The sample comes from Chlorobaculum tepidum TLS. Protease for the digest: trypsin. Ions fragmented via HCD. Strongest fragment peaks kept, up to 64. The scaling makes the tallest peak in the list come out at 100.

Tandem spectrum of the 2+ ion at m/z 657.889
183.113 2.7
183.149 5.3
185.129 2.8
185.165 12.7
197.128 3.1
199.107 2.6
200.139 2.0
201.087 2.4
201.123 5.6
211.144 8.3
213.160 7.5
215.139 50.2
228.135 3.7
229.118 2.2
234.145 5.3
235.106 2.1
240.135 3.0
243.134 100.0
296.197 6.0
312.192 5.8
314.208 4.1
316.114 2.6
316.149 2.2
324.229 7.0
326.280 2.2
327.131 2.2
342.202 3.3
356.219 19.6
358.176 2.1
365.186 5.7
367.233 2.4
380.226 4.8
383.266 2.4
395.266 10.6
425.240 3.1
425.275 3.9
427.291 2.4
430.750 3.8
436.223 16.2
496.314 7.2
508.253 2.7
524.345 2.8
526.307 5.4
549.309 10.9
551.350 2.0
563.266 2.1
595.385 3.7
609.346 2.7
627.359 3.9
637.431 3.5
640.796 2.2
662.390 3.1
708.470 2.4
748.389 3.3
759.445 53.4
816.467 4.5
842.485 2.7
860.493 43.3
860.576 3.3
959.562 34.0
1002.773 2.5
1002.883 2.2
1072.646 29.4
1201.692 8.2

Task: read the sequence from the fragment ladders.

Precursor m/z = 657.889, charge = 2+, neutral mass = 1313.763 Da.

y fragments, read from the C-terminus, starting with one water and one proton (19.018):
y2 234.145: +215.127 = possibly K + S (order not shown)
y3 365.186: +131.041 = M
y4 436.223: +71.037 = A
y5 549.309: +113.086 = L/I
y6 662.390: +113.081 = L/I
y7 759.445: +97.055 = P
y8 860.493: +101.048 = T
y9 959.562: +99.069 = V
y10 1072.646: +113.084 = L/I
y11 1201.692: +129.046 = E
Mass difference, last y ion to MH+: 113.08 = L/I

b series (read from the N-terminus; start 1.007, a proton):
b2 243.134: +242.127 = possibly E + L/I, or K + N (order not shown)
b3 356.219: +113.085 = L/I

From these steps alone: LELVTPLLAM<gap 215.127>. L is written for L/I.

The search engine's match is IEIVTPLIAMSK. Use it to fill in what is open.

- SK: calculated 215.127, observed 215.127
Calculated mass 1313.763 Da; observed 1313.763 Da.

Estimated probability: 99%
Peak labels: 234.145 = y2; 365.186 = y3; 436.223 = y4; 549.309 = y5; 662.390 = y6; 759.445 = y7; 380.226 = y7++; 860.493 = y8; 430.750 = y8++; 959.562 = y9; 1072.646 = y10; 1201.692 = y11; 243.134 = b2; 356.219 = b3; 842.485 = y8-H2O; 215.139 = a2; 183.113 = int VT-H2O; 183.149 = int PL-CO; 185.129 = int IA; 185.165 = int IV-CO; 199.107 = int TP; 201.123 = int VT; 211.144 = int PL; 213.160 = int IV; 296.197 = int IVT-H2O; 312.192 = int TPL; 314.208 = int IVT; 324.229 = int PLI; 342.202 = int EIV; 395.266 = int PLIA; 425.275 = int TPLI; 526.307 = int PLIAM